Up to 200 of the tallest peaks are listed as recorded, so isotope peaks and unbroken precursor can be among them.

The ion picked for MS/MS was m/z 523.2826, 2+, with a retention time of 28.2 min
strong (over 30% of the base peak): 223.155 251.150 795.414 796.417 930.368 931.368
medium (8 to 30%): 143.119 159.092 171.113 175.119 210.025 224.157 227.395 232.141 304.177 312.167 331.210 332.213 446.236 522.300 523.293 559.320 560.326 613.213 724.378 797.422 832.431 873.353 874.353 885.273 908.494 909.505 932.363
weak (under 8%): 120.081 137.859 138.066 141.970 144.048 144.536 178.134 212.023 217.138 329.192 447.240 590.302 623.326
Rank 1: HIATFFPGR 0.99
Matched intensity: 53%
Bonds covered: 7 of 8
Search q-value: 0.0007
Organism: Escherichia coli
Peak assignments: y1 (175.119), y2 (232.141), y3 (329.192), y5 (623.326), y5 2+ (312.167), y6 (724.378), y7 (795.414), y8 (908.494), b2 (251.150), y8-NH3 2+ (446.236), b3-H2O (304.177), a2 (223.155), Imm-F (120.081), a2 isotope (224.157), y7 isotope (796.417), y7 2nd isotope (797.422), y8 isotope (909.505)

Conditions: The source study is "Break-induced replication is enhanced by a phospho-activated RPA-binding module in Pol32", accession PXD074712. The study's record names Escherichia coli and Saccharomyces cerevisiae. Sample details: material: recombinant Trx-Pol32 RBM (aa 248-264) fusion protein expressed in E. coli; treatment: in vitro kinase reaction with TAP-tagged Rim11. Proteins were subjected to digestion with trypsin. Mass spectrometer Orbitrap Exploris 480, fragmentation HCD.